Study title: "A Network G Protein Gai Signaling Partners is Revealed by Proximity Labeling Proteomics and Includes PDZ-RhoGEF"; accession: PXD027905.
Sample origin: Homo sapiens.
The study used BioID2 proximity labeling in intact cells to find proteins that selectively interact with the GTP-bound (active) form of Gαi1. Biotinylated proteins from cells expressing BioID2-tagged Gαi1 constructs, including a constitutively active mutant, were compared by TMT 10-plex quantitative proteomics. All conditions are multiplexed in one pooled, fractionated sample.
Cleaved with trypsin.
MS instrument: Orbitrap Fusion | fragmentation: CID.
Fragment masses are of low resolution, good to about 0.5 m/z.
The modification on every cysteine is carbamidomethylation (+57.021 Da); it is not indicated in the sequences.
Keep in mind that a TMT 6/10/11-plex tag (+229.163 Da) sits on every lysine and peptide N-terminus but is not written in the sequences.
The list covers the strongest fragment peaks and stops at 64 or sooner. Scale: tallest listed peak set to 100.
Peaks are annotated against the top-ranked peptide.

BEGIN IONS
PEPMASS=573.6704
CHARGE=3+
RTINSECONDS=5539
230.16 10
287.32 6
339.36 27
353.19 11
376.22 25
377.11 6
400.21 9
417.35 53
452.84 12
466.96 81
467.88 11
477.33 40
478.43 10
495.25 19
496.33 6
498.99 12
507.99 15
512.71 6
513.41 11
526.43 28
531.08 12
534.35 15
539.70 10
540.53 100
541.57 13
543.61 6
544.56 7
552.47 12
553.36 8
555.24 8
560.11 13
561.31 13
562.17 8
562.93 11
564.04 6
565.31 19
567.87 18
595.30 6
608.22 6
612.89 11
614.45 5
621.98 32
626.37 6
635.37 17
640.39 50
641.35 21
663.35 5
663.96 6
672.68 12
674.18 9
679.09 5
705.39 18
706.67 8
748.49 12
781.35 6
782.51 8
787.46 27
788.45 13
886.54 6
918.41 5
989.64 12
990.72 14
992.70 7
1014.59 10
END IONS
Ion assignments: b7^2 at 540.53; b6^2 at 466.96; b5^2 at 417.35; y3 at 640.39; y2 at 477.33; b8^2 at 621.98; y4 at 787.46; y1 at 376.22; y3 iso1 at 641.35; b2 at 495.25; b4 at 705.39; p-H2O^3 at 567.87; y6^2 at 507.99; y4 iso1 at 788.45; b4^2 at 353.19; y8^2 or b8-H2O^2 at 612.89; y6 at 1014.59; y2 iso1 at 478.43; b2 iso1 at 496.33; y1 iso1 at 377.11; y5 at 886.54; b9-H2O^2 at 663.35
Assignment: QHPIQVFYTK 99%
Mods: only the fixed ones
Formula: C76[13C]8H129N17[15N]2O19
Precursor error: -1.6 ppm
Share of listed intensity explained: 57%
Backbone bonds with an ion: 7 of 9
From protein: ATP-dependent RNA helicase DHX33 (DHX33, Q9H6R0)
Protein's organism: Homo sapiens
Observed mass: 1717.989 Da
Stretches of unproven order: Q1-H2, P3-I4